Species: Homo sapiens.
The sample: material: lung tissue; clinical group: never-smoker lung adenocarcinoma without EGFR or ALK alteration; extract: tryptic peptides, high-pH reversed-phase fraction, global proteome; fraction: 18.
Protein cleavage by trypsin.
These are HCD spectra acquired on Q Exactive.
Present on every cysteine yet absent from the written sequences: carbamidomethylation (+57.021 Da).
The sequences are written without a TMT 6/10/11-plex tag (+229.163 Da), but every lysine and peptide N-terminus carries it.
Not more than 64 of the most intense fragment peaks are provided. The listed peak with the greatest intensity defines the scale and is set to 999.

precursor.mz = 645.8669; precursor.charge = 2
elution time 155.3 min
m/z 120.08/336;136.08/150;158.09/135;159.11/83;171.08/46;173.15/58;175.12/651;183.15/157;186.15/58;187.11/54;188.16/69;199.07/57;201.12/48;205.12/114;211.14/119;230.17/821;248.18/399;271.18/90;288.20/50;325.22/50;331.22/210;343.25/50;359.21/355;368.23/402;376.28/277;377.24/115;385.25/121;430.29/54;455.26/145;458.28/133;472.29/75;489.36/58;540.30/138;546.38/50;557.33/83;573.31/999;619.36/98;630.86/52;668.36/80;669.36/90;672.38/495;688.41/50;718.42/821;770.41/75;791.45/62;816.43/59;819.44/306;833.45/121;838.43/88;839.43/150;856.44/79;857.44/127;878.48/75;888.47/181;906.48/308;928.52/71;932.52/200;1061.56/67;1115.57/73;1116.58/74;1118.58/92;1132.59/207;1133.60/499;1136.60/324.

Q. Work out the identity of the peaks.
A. imm. F 120.08; y1-NH3 158.09; y1 175.12; int PL-CO 183.15; int PL 211.14; intact tag 230.17; y2-NH3 271.18; y2 288.20; a1 331.22; b1 359.21; y3-NH3 368.23; y3 385.25; a2 430.29; y4-NH3 455.26; b2 458.28; y4 472.29; b3 573.31; y5 619.36; b4 672.38; y6 718.42; a5 791.45; y7-NH3 816.43; b5 819.44; y7 833.45; a6 878.48; b6-H2O 888.47; b6 906.48; y8 932.52

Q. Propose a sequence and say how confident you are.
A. EVDVFSPLR 99%